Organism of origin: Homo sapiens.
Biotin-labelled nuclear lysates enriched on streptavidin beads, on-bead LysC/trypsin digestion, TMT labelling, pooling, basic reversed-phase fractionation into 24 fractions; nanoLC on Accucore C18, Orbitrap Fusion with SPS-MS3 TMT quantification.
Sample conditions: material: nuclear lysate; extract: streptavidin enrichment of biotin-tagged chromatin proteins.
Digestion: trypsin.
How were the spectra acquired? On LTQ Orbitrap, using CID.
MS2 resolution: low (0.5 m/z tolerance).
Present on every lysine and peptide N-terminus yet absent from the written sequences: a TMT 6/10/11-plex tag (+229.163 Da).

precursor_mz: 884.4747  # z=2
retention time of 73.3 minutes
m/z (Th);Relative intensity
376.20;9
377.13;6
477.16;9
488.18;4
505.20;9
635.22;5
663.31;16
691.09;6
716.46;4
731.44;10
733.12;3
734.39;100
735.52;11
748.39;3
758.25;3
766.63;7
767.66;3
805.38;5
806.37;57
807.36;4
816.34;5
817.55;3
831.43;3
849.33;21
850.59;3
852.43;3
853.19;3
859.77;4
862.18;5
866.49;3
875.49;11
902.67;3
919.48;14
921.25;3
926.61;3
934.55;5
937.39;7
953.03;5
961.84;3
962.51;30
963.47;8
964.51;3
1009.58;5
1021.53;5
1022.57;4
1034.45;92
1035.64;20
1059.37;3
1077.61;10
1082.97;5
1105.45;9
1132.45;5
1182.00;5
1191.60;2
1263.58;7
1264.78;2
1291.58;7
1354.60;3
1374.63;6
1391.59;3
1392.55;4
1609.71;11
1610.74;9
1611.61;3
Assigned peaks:
376.20  y1
734.39  y4
849.33  y5
962.51  y6
1077.61  y7
1391.59  y9
377.13  b1
505.20  b2
806.37  b4
919.48  b5
1034.45  b6
1105.45  b7
1291.58  b8
1392.55  b9
831.43  y5-H2O
488.18  b2-NH3
477.16  y2 or a2
663.31  y3 or a3
875.49  p-H2O++
735.52  y4 M+1
807.36  b4 M+1
963.47  y6 M+1
1035.64  b6 M+1
Putative peptide: FQWDLN(+0.98)AWTK
Assignment confidence: secure
Other possibilities: none close
Modifications: deamidation on N6 | Molecular formula: C79[13C]8H124N16[15N]2O21 | Monoisotopic mass: 1766.9398 Da | Cleavages seen: 9 of 9 | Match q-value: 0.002 | Protein's organism: Homo sapiens | Residues whose order the peaks leave open: none